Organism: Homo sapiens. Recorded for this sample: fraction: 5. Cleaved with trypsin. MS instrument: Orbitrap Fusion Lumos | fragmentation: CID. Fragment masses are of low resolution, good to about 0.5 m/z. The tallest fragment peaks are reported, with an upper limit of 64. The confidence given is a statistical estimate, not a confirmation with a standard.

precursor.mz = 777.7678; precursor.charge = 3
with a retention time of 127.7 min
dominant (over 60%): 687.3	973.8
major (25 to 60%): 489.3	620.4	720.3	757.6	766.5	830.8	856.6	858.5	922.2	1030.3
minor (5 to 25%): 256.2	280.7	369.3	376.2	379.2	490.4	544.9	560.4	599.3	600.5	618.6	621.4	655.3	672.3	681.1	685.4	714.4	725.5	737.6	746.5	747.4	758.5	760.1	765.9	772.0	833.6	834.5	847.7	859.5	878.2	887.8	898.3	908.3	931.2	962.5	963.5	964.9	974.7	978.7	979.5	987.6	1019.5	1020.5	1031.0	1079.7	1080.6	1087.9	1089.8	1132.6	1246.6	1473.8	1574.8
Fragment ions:
376.2,y1
379.2,y4++
489.3,y2
490.4,y2 M+1
599.3,b4
600.5,y8++
620.4,y3
621.4,y3 M+1
681.1,b11++
685.4,y10++
737.6,b12++
746.5,b5
747.4,b5 M+1
757.6,y4
758.5,y4 M+1
772.0,p-H2O+++
833.6,b6
834.5,b6 M+1
847.7,b14-H2O++
856.6,b14++
858.5,y5
859.5,y5 M+1
922.2,b15++
931.2,y15++
962.5,b7
963.5,b7 M+1
978.7,b16++ or y16-H2O++
987.6,y16++
1019.5,b8
1020.5,b8 M+1
1132.6,b9
1246.6,b10
1473.8,b12
1574.8,b13
ID: (tmt)-QIGAFSEGINNLTHMLK(tmt), very high
Chemical formula: C98[13C]8H173N25[15N]2O29S | Calculated monoisotopic mass: 2330.2822 Da | Precursor mass error: -0.3 ppm | Share of listed intensity explained: 49% | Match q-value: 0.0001 | Source protein: Liprin-beta-1 (PPFIBP1, Q86W92) | Location: 971-987 | Protein's organism: Homo sapiens | Measured neutral mass: 2330.282 Da | Stretches of unproven order: G3-A4